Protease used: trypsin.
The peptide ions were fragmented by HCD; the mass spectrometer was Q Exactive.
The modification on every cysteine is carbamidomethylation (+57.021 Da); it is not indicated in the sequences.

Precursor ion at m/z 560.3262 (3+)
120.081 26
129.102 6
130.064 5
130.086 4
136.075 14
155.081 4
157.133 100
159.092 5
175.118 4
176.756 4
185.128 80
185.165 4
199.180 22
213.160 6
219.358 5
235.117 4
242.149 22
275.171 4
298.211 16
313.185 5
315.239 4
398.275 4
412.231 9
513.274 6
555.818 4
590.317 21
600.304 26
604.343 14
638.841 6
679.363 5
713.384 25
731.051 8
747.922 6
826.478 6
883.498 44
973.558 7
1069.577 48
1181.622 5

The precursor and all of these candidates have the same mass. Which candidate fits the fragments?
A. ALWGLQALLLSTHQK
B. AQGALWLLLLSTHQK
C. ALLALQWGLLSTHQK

C

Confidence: very high
Peak labels: 275.171 (y2), 412.231 (y3), 513.274 (y4), 600.304 (y5), 713.384 (y6), 826.478 (y7), 883.498 (y8), 1069.577 (y9), 747.922 (y13++), 185.128 (b2), 298.211 (b3), 129.102 (y1-H2O), 130.086 (y1-NH3), 590.317 (y10-H2O++), 157.133 (a2), 242.149 (LQ internal), 313.185 (ALQ internal), 159.092 (W immonium)